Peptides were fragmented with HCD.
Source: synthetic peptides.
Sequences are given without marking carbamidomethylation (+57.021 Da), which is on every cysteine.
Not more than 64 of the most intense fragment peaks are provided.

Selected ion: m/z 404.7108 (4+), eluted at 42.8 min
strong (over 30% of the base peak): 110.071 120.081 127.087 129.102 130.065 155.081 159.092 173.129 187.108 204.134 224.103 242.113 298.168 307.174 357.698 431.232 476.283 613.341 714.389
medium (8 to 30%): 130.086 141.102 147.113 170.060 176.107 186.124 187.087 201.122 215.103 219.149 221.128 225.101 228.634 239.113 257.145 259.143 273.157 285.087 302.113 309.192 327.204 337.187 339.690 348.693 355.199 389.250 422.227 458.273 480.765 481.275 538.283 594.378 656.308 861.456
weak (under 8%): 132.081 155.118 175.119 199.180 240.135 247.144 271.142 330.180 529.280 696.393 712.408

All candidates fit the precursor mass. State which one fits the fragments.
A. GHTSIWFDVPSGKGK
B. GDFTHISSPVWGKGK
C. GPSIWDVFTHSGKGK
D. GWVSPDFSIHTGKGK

Answer: C (GPSIWDVFTHSGKGK). Ion matches (b and y): 4 for A, 3 for B, 16 for C and 3 for D.

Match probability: 0.99
Marked peaks:
| m/z | ion |
|---|---|
| 110.071 | immonium H |
| 120.081 | immonium F |
| 127.087 | a2 |
| 129.102 | y1-H2O |
| 130.086 | y1-NH3 |
| 147.113 | y1 |
| 155.081 | b2 |
| 159.092 | immonium W |
| 173.129 | int(SI-CO) |
| 186.124 | y2-H2O |
| 187.108 | y2-NH3 |
| 201.122 | int(SI) |
| 204.134 | y2 |
| 215.103 | int(DV) |
| 219.149 | int(VF-CO) |
| 224.103 | b3-H2O |
| 239.113 | int(TH) |
| 242.113 | b3 |
| 247.144 | int(VF) |
| 273.157 | int(SGK) |
| 298.168 | y6-H2O++ |
| 302.113 | int(WD) |
| 307.174 | y6++ |
| 327.204 | a4 |
| 330.180 | int(SGKG) |
| 337.187 | b4-H2O |
| 348.693 | y7-H2O++ |
| 355.199 | b4 |
| 357.698 | y7++ |
| 389.250 | y4 |
| 422.227 | y8-H2O++ |
| 431.232 | y8++ |
| 458.273 | y5-H2O |
| 476.283 | y5 |
| 480.765 | y9++ |
| 529.280 | y10-H2O++ |
| 538.283 | y10++ |
| 613.341 | y6 |
| 656.308 | b6 |
| 714.389 | y7 |
| 861.456 | y8 |